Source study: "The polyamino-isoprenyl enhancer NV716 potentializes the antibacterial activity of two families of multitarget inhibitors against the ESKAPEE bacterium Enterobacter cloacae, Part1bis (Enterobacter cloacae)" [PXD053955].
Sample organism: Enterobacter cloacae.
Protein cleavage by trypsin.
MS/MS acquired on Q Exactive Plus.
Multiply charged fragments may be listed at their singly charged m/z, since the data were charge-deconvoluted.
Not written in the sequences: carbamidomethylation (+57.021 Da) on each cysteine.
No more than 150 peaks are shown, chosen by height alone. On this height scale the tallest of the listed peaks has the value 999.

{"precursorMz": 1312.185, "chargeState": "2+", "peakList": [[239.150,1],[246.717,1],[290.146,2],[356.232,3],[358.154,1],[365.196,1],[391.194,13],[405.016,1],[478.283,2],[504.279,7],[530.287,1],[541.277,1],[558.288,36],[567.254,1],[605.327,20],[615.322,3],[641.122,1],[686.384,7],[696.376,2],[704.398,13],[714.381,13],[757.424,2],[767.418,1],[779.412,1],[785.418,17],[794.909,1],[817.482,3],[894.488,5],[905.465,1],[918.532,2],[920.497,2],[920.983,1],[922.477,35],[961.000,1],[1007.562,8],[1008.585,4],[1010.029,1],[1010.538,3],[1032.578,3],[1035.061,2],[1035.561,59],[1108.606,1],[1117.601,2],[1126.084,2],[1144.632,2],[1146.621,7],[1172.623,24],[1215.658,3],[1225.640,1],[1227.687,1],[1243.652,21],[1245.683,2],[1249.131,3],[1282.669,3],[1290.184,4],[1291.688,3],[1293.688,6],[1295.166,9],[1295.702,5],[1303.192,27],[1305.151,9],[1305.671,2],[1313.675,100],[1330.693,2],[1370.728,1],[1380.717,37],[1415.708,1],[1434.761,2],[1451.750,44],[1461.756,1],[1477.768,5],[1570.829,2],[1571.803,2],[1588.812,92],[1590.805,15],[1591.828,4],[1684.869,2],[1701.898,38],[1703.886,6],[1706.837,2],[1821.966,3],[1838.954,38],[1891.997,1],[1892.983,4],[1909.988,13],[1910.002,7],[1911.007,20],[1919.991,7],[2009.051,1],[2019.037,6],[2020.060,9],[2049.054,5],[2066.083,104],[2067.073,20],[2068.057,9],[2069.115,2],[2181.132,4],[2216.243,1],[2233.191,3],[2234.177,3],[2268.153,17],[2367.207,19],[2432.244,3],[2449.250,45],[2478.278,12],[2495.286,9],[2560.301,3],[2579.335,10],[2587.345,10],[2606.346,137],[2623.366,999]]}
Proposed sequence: KQVSDGVAHIHASFNNTIVTITDR
Posterior probability: 99%
Runners-up: nothing close
Modified residues: none; Elemental formula: C113H183N35O37; Intensity explained: 82%; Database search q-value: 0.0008; Source protein: Small ribosomal subunit protein uS11 (rpsK, A0A0M3EZB3); Location: 14-37; Organism: Enterobacter cloacae; Order not fixed by the main ion series: none
Peak identities: 239.150 [b2-H2O]; 290.146 [y2]; 356.232 [b3]; 365.196 [GVAH internal]; 391.194 [y3]; 504.279 [y4]; 558.288 [b5]; 605.327 [y5]; 686.384 [y6-H2O]; 696.376 [b7-H2O]; 704.398 [y6]; 714.381 [b7]; 757.424 [a8]; 785.418 [b8]; 794.909 [y14 2+]; 817.482 [y7]; 918.532 [y8]; 922.477 [b9]; 1007.562 [a10]; 1010.029 [b19 2+]; 1010.538 [b19 2+ isotope]; 1032.578 [y9]; 1035.561 [b10]; 1144.632 [a11]; 1146.621 [y10]; 1172.623 [b11]; 1215.658 [a12]; 1225.640 [b12-H2O]; 1243.652 [b12]; 1293.688 [y11]; 1303.192 [p-H2O 2+]; 1330.693 [b13]; 1380.717 [y12]; 1451.750 [y13]; 1477.768 [b14]; 1588.812 [y14]; 1684.869 [y15-NH3]; 1701.898 [y15]; 1838.954 [y16]; 1891.997 [y17-H2O]; 1892.983 [y17-NH3]; 1909.988 [y17]; 1911.007 [y17 isotope]; 1919.991 [b18]; 2009.051 [y18]; 2019.037 [b19]; 2049.054 [y19-NH3]; 2066.083 [y19]; 2067.073 [y19 isotope]; 2181.132 [y20]; 2233.191 [b21]; 2234.177 [b21 isotope]; 2268.153 [y21]; 2367.207 [y22]; 2432.244 [b23-NH3]; 2449.250 [b23]; 2495.286 [y23]; 2623.366 [p]